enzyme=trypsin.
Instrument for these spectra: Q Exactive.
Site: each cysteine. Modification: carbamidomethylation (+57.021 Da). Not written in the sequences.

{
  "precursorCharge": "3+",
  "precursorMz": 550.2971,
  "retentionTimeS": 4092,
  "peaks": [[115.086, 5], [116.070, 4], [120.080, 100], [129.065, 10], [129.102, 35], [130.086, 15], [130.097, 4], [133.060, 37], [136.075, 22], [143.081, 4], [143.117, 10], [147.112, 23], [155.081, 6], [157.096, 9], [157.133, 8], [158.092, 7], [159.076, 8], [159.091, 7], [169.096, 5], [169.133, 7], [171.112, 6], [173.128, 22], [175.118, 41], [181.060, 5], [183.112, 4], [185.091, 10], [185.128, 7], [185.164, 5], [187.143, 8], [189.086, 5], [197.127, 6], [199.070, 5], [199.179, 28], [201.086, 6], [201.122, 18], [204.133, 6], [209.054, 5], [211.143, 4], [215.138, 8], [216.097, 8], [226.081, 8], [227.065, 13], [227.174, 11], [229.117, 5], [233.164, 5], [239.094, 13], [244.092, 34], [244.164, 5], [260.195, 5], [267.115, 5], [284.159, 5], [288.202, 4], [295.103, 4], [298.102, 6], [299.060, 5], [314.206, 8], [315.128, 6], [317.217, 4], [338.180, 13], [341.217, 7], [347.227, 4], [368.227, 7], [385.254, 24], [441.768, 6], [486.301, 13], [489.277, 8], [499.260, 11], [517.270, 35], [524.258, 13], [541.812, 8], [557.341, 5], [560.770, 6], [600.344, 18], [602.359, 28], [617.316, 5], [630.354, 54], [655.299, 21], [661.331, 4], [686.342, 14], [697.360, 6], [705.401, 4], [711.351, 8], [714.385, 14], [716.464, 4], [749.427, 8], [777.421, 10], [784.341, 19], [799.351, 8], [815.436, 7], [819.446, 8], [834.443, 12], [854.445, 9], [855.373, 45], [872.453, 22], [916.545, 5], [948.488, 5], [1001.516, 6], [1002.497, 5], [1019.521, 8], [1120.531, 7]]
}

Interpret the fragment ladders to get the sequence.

Taking the precursor at m/z 550.2971 with its charge of 3+, we get a neutral mass of 1647.869 Da.

y series, C-terminal end first, starting from the mass of water plus a proton (19.018):
y1 175.118: +156.100 = R
y2 288.202: +113.084 = L/I
y3 385.254: +97.052 = P
y4 486.301: +101.047 = T
y5 600.344: +114.043 = N
y6 714.385: +114.041 = N
y7 815.436: +101.051 = T
y8 872.453: +57.017 = G
y9 1019.521: +147.068 = F
From the final y ion to the whole peptide (MH+): 629.36 = a gap, not read here

b ladder (N-terminus first), start = proton (1.007):
b? 517.270: +516.263 = a gap, not read here
b? 630.354: +113.084 = L/I
b? 777.421: +147.067 = F
b? 834.443: +57.022 = G

Reading, N- to C-terminus: <gap 516.263>LFGTNNTPLR (unresolved stretches are given as masses). Any L could be I.

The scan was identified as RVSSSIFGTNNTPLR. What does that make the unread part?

RVSSS accounts for the 516.263 gap (calc. 516.266).
The peptide's calculated mass is 1647.869 Da.

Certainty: very strong, 99%
Annotation:
b2-NH3²⁺: 120.08
y1-NH3: 158.09
y1: 175.12
y2: 288.20
y3-NH3: 368.23
y3: 385.25
y4: 486.30
a5: 489.28
b5-H2O: 499.26
b5: 517.27
y5: 600.34
a6: 602.36
b6: 630.35
y13²⁺: 697.36
y6: 714.39
a7: 749.43
b7: 777.42
y7: 815.44
b8: 834.44
y8-H2O: 854.45
y8: 872.45
y9-H2O: 1001.52
y9-NH3: 1002.50
y9: 1019.52